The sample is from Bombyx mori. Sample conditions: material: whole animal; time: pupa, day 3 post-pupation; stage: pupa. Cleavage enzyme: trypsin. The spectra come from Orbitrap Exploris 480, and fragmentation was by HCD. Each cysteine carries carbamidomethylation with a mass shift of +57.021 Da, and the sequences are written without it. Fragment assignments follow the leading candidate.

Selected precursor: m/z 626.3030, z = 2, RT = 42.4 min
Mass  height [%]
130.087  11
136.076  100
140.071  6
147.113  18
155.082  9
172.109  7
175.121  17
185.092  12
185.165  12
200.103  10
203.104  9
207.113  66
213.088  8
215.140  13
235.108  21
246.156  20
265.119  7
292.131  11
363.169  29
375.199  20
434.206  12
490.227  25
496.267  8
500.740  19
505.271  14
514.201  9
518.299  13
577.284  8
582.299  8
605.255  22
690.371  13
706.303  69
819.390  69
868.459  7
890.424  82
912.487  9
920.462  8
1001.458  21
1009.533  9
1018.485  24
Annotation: 130.09 (y1-NH3), 147.11 (y1), 203.10 (a2), 213.09 (b2-H2O), 577.28 (y5), 690.37 (y6), 920.46 (y8)
Suggested sequence: ETTTELDESVK - strong
Mods: none
Molecular formula: C51H86N12O24
Theoretical neutral mass: 1250.5878 Da
Mass error: +2.9 ppm
Matched intensity: 9%
Backbone bonds with an ion: 4 of 10
Protein: PPM-type phosphatase domain-containing protein (A0A8R2LXC6)
Neutral mass: 1250.591 Da